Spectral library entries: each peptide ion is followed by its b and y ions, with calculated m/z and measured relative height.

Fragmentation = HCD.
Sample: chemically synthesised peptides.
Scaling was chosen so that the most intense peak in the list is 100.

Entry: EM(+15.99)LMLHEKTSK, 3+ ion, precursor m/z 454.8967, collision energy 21
  147.113/1.51 [y1]
  277.085/3.44 [b2]
  296.669/1.43 [y5^2+]
  335.193/1.21 [y3]
  365.198/16.67 [y6^2+]
  421.740/40.11 [y7^2+]
  463.287/1.01 [y4]
  487.260/69.92 [y8^2+]
  543.802/100.00 [y9^2+]
  592.330/4.91 [y5]
  608.789/4.97 [b10^2+]
  617.320/6.30 [y10^2+]
  729.389/3.35 [y6]

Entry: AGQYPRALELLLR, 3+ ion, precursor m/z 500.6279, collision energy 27
  129.066/11.69 [b2]
  175.119/3.11 [y1]
  257.124/16.97 [b3]
  257.689/2.29 [y4^2+]
  288.203/5.27 [y2]
  372.693/0.42 [b7^2+]
  401.287/9.23 [y3]
  420.188/4.12 [b4]
  429.235/0.65 [b8^2+]
  492.322/2.56 [y8^2+]
  493.756/1.84 [b9^2+]
  514.371/11.12 [y4]
  540.848/94.97 [y9^2+]
  550.298/0.49 [b10^2+]
  622.380/100.00 [y10^2+]
  643.414/11.96 [y5]
  686.409/33.03 [y11^2+]
  714.920/51.22 [y12^2+]
  744.379/1.51 [b7]
  756.498/0.63 [y6]
  827.535/1.41 [y7]
  857.463/1.94 [b8]
  986.505/3.41 [b9]
  1099.589/0.41 [b10]

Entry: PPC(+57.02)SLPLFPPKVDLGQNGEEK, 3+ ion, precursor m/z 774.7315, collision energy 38
  147.113/60.84 [y1]
  195.113/8.78 [b2]
  276.155/21.36 [y2]
  355.143/27.03 [b3]
  442.175/26.86 [b4]
  462.219/22.73 [y4]
  555.260/100.00 [b5]
  576.262/20.72 [y5]
  652.312/5.41 [b6]
  657.338/19.18 [y12^2+]
  704.321/6.96 [y6]
  705.865/48.05 [y13^2+]
  761.342/36.21 [y7]
  765.396/74.95 [b7]
  874.427/33.89 [y8]
  884.467/29.54 [y16^2+]
  912.465/48.02 [b8]
  989.453/30.64 [y9]
  1088.522/23.02 [y10]
  1088.541/23.02 [b20^2+]
  1216.617/6.68 [y11]
  1313.670/19.53 [y12]
  1410.722/13.02 [y13]

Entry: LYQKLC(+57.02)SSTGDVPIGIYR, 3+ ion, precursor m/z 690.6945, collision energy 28
  175.119/3.76 [y1]
  277.155/8.62 [b2]
  338.182/3.63 [y2]
  359.716/36.84 [y6^2+]
  405.213/3.31 [b3]
  409.250/2.11 [y7^2+]
  508.288/20.14 [y4]
  533.308/1.59 [b4]
  621.372/9.36 [y5]
  627.295/13.02 [b11^2+]
  646.392/3.03 [b5]
  718.425/100.00 [y6]
  806.423/5.40 [b6]
  817.493/8.16 [y7]
  833.435/4.06 [y15^2+]
  893.455/4.08 [b7]
  897.464/4.47 [y16^2+]
  932.520/4.32 [y8]
  978.996/2.01 [y17^2+]
  980.487/1.85 [b8]
  989.541/9.27 [y9]
  1090.589/3.59 [y10]
  1138.556/1.11 [b10]
  1253.583/13.85 [b11]
  1264.653/1.66 [y12]
  1352.651/5.72 [b12]

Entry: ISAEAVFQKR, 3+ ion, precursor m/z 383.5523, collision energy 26
  175.119/5.28 [y1]
  201.123/7.35 [b2]
  272.160/0.48 [b3]
  289.674/3.63 [y4^2+]
  303.214/3.85 [y2]
  339.208/4.97 [y5^2+]
  374.727/17.71 [y6^2+]
  401.203/0.33 [b4]
  431.272/8.18 [y3]
  439.248/22.79 [y7^2+]
  472.240/0.56 [b5]
  474.767/33.40 [y8^2+]
  518.283/100.00 [y9^2+]
  571.309/0.26 [b6]
  578.341/36.99 [y4]
  677.409/19.08 [y5]
  748.446/22.85 [y6]
  877.489/10.78 [y7]

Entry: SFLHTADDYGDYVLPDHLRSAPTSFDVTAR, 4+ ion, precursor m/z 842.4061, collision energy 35
  175.119/17.50 [y1]
  235.108/7.32 [b2]
  347.204/3.41 [y3]
  348.192/1.79 [b3]
  444.198/4.00 [b8^2+]
  446.272/23.60 [y4]
  485.251/7.75 [b4]
  519.943/2.77 [y14^3+]
  561.299/8.03 [y5]
  586.298/7.13 [b5]
  590.636/3.52 [y16^3+]
  611.754/7.73 [b11^2+]
  628.331/4.91 [y17^3+]
  654.339/4.68 [y12^2+]
  657.336/7.31 [b6]
  708.367/6.96 [y6]
  710.881/5.37 [y13^2+]
  772.362/5.07 [b7]
  779.410/51.27 [y14^2+]
  795.400/3.55 [y7]
  824.392/2.80 [b22^3+]
  836.924/9.64 [y15^2+]
  885.450/100.00 [y16^2+]
  887.389/17.81 [b8]
  896.447/3.65 [y8]
  941.992/35.77 [y17^2+]
  991.526/17.88 [y18^2+]
  993.500/7.84 [y9]
  1007.474/2.96 [b27^3+]
  1050.453/4.13 [b9]
  1064.537/4.30 [y10]
  1073.058/8.18 [y19^2+]
  1151.569/6.20 [y11]
  1159.082/3.70 [y21^2+]
  1222.501/28.59 [b11]
  1385.564/9.35 [b12]
  1484.633/4.52 [b13]
  1597.717/3.09 [b14]

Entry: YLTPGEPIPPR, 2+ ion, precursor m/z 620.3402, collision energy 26
  175.119/0.67 [y1]
  272.172/1.48 [y2]
  277.155/46.97 [b2]
  290.184/2.38 [y5^2+]
  354.706/0.83 [y6^2+]
  369.224/21.78 [y3]
  378.202/31.37 [b3]
  431.743/71.29 [y8^2+]
  482.267/60.84 [y9^2+]
  579.361/37.72 [y5]
  661.319/4.11 [b6]
  708.404/4.78 [y6]
  765.425/10.23 [y7]
  862.478/100.00 [y8]
  871.456/3.96 [b8]
  963.526/33.86 [y9]
  1076.610/0.71 [y10]

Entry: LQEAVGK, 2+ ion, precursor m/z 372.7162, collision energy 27
  147.113/7.53 [y1]
  204.134/46.31 [y2]
  242.150/34.30 [b2]
  303.203/23.66 [y3]
  316.174/5.12 [y6^2+]
  371.193/4.25 [b3]
  374.240/22.69 [y4]
  442.230/2.50 [b4]
  503.282/100.00 [y5]
  631.341/52.39 [y6]

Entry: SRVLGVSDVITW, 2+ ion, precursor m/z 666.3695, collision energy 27
  205.097/65.97 [y1]
  306.145/85.30 [y2]
  564.325/14.21 [b11^2+]
  612.383/11.51 [b6]
  814.442/24.18 [b8]
  913.510/47.66 [b9]
  1026.594/100.00 [b10]
  1127.642/37.43 [b11]